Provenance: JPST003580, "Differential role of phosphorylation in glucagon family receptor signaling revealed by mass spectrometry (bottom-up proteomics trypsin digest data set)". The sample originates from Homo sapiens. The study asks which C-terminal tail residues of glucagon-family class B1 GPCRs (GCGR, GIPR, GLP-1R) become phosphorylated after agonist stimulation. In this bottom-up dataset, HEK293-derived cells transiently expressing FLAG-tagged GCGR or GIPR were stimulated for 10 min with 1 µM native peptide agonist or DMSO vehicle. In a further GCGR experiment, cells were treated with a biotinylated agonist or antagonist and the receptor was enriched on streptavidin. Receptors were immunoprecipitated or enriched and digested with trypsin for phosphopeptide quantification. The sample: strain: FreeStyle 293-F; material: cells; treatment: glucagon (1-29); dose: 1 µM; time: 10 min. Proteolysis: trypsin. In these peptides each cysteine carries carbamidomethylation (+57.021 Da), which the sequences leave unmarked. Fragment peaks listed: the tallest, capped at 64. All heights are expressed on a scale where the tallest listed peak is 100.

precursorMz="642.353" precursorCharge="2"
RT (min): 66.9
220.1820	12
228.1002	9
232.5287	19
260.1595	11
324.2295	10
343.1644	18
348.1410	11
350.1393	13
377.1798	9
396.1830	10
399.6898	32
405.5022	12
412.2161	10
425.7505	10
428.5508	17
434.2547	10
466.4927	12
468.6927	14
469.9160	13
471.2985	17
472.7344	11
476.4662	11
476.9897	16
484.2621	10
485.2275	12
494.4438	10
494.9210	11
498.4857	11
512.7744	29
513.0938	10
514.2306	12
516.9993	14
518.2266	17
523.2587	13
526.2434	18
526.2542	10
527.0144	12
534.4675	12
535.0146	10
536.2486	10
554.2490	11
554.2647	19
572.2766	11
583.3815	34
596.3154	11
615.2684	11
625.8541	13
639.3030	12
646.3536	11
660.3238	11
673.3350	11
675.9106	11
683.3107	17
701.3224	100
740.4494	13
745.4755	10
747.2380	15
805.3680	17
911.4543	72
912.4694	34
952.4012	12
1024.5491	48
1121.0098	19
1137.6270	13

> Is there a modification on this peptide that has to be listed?
None to report.

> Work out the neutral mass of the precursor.
1282.691 Da, found by subtracting 1.00728 from the m/z and multiplying the difference by 2.

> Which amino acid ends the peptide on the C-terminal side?
The residue is glutamine (Q).

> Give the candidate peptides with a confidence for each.
HTDSLFPILLQ
Confidence: high

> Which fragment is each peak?
260.1595 -> y2; 324.2295 -> PIL internal; 399.6898 -> b7^2+; 471.2985 -> LFPI internal; 512.7744 -> b9^2+; 536.2486 -> b5-H2O; 554.2647 -> b5; 583.3815 -> y5; 683.3107 -> b6-H2O; 701.3224 -> b6; 911.4543 -> b8; 1024.5491 -> b9; 1137.6270 -> b10

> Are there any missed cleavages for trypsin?
Zero.

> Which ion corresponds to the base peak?
m/z 701.3224 is b6: the first 6 residues (HTDSLF), charge 1+.

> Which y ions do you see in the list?
y2 and y5.